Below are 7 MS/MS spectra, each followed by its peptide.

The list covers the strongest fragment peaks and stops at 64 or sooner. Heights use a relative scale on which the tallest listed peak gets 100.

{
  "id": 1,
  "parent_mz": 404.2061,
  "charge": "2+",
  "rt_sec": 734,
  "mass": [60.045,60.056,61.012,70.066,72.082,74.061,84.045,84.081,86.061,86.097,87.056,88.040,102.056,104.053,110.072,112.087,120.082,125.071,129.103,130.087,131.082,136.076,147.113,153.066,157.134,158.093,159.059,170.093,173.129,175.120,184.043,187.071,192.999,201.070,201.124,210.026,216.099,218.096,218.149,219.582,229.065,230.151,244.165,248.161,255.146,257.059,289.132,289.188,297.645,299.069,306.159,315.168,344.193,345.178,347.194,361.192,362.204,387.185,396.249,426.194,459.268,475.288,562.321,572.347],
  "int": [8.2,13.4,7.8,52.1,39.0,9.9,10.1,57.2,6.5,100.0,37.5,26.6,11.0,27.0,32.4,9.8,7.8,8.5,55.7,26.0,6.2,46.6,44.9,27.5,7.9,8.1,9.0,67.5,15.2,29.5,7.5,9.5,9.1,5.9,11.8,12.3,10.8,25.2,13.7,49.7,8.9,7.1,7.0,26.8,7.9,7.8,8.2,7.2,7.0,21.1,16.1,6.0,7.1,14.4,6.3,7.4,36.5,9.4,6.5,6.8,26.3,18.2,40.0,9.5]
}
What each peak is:
- 147.113: y1 +K
- 248.161: y2 +T
- 362.204: y3 +N
- 475.288: y4 +I
- 562.321: y5 +S
- 129.103: y1-18
- 130.087: y1-17
- 230.151: y2-18
- 344.193: y3-18
- 345.178: y3-17
- 229.065: b2-17
- 87.056: a1
- 218.096: a2
- 315.168: internal SIN
- 60.045: immonium S
- 74.061: immonium T
- 84.081: immonium K-17
- 86.097: immonium L/I
- 104.053: immonium M
Hits:
- NMSINTK (confidence 99%)
Theoretical neutral mass: 806.3956 Da
Precursor mass error: +2.5 ppm
Matched intensity: 43%
Bond coverage: 5 of 6
Protein: T-complex protein 1 subunit zeta (PF3D7_0608700, C6KST5)
Location: 203-209
Residues the ladder does not order: N1-M2

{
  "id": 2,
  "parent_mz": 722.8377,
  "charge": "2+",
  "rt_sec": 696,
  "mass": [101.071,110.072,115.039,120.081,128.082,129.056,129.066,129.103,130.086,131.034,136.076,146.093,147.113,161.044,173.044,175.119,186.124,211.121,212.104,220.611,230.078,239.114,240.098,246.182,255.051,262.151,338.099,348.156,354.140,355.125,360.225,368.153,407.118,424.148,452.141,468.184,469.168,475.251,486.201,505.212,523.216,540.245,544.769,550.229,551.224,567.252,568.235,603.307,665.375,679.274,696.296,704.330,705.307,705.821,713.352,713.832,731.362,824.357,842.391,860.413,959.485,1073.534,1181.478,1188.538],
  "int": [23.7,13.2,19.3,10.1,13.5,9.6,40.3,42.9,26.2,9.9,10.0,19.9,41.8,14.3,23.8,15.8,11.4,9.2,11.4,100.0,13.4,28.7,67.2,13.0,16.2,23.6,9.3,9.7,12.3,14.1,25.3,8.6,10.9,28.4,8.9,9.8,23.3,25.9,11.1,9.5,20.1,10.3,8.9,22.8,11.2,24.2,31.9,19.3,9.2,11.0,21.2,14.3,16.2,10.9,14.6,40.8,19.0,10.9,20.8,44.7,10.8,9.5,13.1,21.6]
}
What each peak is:
- 147.113: y1 +K
- 246.182: y2 +V
- 360.225: y3 +N
- 475.251: y4 +D
- 603.307: y5 +Q
- 731.362: y6 +Q
- 860.413: y7 +E
- 959.485: y8 +V
- 1073.534: y9 +N
- 1188.538: y10 +D
- 486.201: b4
- 129.103: y1-18
- 130.086: y1-17
- 713.352: y6-18
- 842.391: y7-18
- 239.114: b2-18
- 240.098: b2-17
- 354.140: b3-18
- 355.125: b3-17
- 468.184: b4-18
- 469.168: b4-17
- 567.252: b5-18
- 568.235: b5-17
- 696.296: b6-18
- 824.357: b7-18
- 1181.478: b10-18
- 101.071: a1
- 713.832: p-18^2+
- 230.078: internal DN
Hits:
- QQDNVEQQDNVK (confidence 99%)
Theoretical neutral mass: 1443.6590 Da
Precursor mass error: +1.3 ppm
Matched intensity: 54%
Bond coverage: 10 of 11
Protein: Insulinase, putative (PF3D7_1118300, Q8III5)
Residues the ladder does not order: none

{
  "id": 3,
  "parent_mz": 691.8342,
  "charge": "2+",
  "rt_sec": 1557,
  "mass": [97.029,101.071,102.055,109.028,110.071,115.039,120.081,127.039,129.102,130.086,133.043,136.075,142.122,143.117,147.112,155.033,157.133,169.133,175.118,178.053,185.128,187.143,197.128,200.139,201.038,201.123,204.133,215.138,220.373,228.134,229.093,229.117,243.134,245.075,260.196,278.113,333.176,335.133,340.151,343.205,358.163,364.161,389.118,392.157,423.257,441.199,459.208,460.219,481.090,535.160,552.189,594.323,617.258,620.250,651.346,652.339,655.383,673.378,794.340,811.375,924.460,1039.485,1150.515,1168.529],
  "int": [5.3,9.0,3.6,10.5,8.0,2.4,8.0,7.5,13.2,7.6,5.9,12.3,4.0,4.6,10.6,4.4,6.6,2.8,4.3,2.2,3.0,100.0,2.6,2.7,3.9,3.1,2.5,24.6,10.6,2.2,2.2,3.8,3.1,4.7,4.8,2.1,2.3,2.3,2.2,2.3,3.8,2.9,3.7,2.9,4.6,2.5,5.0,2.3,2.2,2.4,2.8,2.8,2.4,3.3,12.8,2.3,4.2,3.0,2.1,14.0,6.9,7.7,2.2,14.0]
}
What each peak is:
- 147.112: y1 +K
- 260.196: y2 +L
- 423.257: y3 +Y
- 594.323: y5 +GN
- 651.346: y6 +G
- 811.375: y7 +C(cam)
- 924.460: y8 +L
- 1039.485: y9 +D
- 1168.529: y10 +E
- 215.138: b2 +TI
- 459.208: b4 +ED
- 129.102: y1-18
- 130.086: y1-17
- 1150.515: y10-18
- 197.128: b2-18
- 441.199: b4-18
- 187.143: a2
- 201.123: internal DL-28
- 229.093: internal GGN
- 229.117: internal DL
- 243.134: internal IE
- 245.075: internal ED
- 278.113: internal NY
- 335.133: internal GNY
- 340.151: internal IED-18
- 358.163: internal IED
- 392.157: internal GGNY
- 102.055: immonium E
- 133.043: immonium C(cam)
- 136.075: immonium Y
Hits:
- TIEDLC(cam)GGNYLK (confidence 99%)
Theoretical neutral mass: 1381.6548 Da
Precursor mass error: -0.7 ppm
Matched intensity: 67%
Bond coverage: 9 of 11
Protein: 26S proteasome regulatory subunit RPN6 (PF3D7_1402300, Q8IM66)
Location: 21-32
Residues the ladder does not order: T1-I2, G8-N9

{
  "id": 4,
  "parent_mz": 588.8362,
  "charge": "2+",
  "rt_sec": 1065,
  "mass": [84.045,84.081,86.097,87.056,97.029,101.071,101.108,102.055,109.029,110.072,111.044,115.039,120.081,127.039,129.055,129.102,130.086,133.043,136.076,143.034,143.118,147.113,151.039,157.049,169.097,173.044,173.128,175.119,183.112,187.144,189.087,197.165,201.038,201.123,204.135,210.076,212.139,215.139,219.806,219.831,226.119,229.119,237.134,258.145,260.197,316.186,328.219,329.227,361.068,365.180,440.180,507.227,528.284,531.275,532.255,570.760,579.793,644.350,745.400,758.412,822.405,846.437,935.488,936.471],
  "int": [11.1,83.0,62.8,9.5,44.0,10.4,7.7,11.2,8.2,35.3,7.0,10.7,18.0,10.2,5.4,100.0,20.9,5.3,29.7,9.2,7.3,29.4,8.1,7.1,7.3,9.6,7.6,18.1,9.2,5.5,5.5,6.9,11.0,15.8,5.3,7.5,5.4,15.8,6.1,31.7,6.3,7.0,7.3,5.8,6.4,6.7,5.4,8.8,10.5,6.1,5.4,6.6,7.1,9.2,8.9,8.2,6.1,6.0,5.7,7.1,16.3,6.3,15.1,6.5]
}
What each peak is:
- 147.113: y1 +K
- 507.227: y4 +C(cam)AE
- 822.405: y7 +TTL
- 935.488: y8 +I
- 129.102: y1-18
- 130.086: y1-17
- 258.145: y2-18
- 101.108: a1
- 84.045: immonium E-18
- 84.081: immonium K-17
- 86.097: immonium L/I
- 102.055: immonium E
- 133.043: immonium C(cam)
Hits:
- KLITTLC(cam)AEK (confidence 90%)
Theoretical neutral mass: 1175.6584 Da
Precursor mass error: -0.5 ppm
Matched intensity: 41%
Bond coverage: 4 of 9
Protein: Small ribosomal subunit protein eS12 (RPS12, O97249)
Location: 70-79
Residues the ladder does not order: K1-L2, T4-L6, C7-E9

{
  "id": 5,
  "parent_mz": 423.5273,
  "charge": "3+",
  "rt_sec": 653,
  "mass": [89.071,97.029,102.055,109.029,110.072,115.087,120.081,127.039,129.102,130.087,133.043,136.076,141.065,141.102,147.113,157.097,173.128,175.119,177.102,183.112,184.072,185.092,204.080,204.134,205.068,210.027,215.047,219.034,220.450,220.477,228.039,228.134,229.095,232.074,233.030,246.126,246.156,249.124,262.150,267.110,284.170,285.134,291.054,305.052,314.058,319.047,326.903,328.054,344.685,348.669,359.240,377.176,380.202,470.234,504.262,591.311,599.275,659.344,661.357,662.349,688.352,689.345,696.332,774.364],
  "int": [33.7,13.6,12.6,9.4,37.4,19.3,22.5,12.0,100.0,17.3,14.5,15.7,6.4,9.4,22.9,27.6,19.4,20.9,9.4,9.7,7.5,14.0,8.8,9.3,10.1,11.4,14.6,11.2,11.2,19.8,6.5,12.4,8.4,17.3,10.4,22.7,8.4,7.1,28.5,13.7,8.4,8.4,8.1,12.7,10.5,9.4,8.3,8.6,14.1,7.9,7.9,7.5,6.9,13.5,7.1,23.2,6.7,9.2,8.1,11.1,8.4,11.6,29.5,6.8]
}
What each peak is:
- 147.113: y1 +K
- 204.134: y2 +G
- 470.234: y4 +HE
- 599.275: y5 +E
- 696.332: y6 +P
- 348.669: y6^2+
- 232.074: b2 +AC(cam)
- 129.102: y1-18
- 130.087: y1-17
- 204.080: a2
- 102.055: immonium E
- 110.072: immonium H
- 133.043: immonium C(cam)
Hits:
- AC(cam)LNNPEHEGK (confidence 99%)
Theoretical neutral mass: 1267.5615 Da
Precursor mass error: -1.2 ppm
Matched intensity: 32%
Bond coverage: 6 of 10
Protein: Nucleoplasmin-like domain-containing protein (PF3D7_0813300, C0H4U4)
Location: 29-39
Residues the ladder does not order: A1-C2, L3-N5, H8-E9

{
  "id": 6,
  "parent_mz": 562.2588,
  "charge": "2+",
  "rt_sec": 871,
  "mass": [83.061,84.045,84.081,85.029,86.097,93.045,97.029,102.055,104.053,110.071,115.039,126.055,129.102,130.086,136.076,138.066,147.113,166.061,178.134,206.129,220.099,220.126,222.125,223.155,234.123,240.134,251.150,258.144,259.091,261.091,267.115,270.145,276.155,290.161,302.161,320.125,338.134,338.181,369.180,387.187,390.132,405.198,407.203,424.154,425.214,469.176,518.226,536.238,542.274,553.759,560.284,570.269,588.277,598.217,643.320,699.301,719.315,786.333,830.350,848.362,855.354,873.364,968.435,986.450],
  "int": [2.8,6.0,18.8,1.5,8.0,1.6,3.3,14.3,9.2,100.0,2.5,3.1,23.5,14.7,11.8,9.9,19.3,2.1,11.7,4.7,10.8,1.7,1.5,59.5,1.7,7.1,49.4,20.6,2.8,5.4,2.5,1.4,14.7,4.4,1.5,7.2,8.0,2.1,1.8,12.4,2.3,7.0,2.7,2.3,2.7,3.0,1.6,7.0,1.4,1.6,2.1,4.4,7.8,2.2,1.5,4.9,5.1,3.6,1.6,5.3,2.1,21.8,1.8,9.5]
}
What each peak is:
- 147.113: y1 +K
- 276.155: y2 +E
- 405.198: y3 +E
- 536.238: y4 +M
- 699.301: y5 +Y
- 786.333: y6 +S
- 873.364: y7 +S
- 986.450: y8 +L
- 251.150: b2 +HL
- 338.181: b3 +S
- 425.214: b4 +S
- 588.277: b5 +Y
- 719.315: b6 +M
- 848.362: b7 +E
- 129.102: y1-18
- 130.086: y1-17
- 258.144: y2-18
- 387.187: y3-18
- 518.226: y4-18
- 855.354: y7-18
- 968.435: y8-18
- 407.203: b4-18
- 570.269: b5-18
- 830.350: b7-18
- 223.155: a2
- 560.284: a5
- 259.091: internal EE
- 261.091: internal ME
- 320.125: internal SSY-18
- 338.134: internal SSY
- 390.132: internal MEE
- 424.154: internal YME
- 469.176: internal SSYM
- 84.045: immonium E-18
- 84.081: immonium K-17
- 86.097: immonium L/I
- 102.055: immonium E
- 104.053: immonium M
- 110.071: immonium H
- 136.076: immonium Y
Hits:
- HLSSYMEEK (confidence 99%)
Theoretical neutral mass: 1122.5016 Da
Precursor mass error: +1.3 ppm
Matched intensity: 86%
Bond coverage: 8 of 8
Protein: Exported protein 2 (PF3D7_1471100, Q8IKC8)
Location: 205-213
Residues the ladder does not order: none

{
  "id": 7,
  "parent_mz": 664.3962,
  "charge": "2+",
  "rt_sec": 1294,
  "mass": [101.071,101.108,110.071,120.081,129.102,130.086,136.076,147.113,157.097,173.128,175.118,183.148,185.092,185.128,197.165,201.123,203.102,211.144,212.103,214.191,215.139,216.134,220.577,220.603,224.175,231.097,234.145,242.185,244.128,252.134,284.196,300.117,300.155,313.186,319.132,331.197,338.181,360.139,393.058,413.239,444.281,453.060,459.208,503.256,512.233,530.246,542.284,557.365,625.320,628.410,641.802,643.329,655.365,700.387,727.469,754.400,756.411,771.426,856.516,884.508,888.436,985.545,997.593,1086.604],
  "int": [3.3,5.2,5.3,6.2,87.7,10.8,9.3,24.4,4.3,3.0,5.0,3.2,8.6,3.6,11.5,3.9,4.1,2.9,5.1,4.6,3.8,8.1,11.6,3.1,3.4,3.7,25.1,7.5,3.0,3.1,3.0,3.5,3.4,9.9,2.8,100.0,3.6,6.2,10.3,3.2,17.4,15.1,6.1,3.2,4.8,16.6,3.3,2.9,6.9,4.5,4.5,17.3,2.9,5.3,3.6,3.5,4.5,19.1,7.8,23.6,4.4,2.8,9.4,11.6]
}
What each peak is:
- 147.113: y1 +K
- 234.145: y2 +S
- 331.197: y3 +P
- 444.281: y4 +I
- 557.365: y5 +I
- 727.469: y7 +VA
- 856.516: y8 +E
- 1086.604: y10 +TE
- 242.185: b2 +KI
- 700.387: b6
- 771.426: b7 +A
- 884.508: b8 +I
- 997.593: b9 +I
- 129.102: y1-18
- 130.086: y1-17
- 216.134: y2-18
- 313.186: y3-18
- 224.175: b2-18
- 754.400: b7-17
- 101.108: a1
- 214.191: a2
- 157.097: internal PS-28
- 183.148: internal IP-28
- 185.092: internal PS
- 185.128: internal AI
- 203.102: internal TE-28
- 211.144: internal IP
- 215.139: internal IT
- 231.097: internal TE
- 284.196: internal VAI
- 300.155: internal EVA
- 360.139: internal TEE
- 413.239: internal EVAI
- 459.208: internal TEEV
Hits:
- KITEEVAIIPSK (confidence 99%)
Theoretical neutral mass: 1326.7759 Da
Precursor mass error: +1.5 ppm
Matched intensity: 71%
Bond coverage: 9 of 11
Protein: 40S ribosomal protein S17, putative (PF3D7_1242700, Q8I502)
Location: 33-44
Residues the ladder does not order: K1-I2, T3-E4

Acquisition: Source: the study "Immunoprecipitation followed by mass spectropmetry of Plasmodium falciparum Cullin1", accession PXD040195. organism=Plasmodium falciparum 3D7. Saponin-isolated parasites lysed in NP-40 buffer; GFP-Trap immunoprecipitation; SDS elution, short SDS-PAGE stacking, in-gel trypsin digestion; LC-MS/MS on Q Exactive HF with HCD fragmentation. The sample: material: parasite lysate (asexual erythrocytic stages); genotype: GFP-expressing control; treatment: GFP-Trap immunoprecipitation; time: asynchronous culture; medium: RPMI 1640-albumax with human erythrocytes; extract: GFP-Trap eluate, in-gel tryptic digest. Digestion protease: trypsin. Instrument: Q Exactive HF, HCD.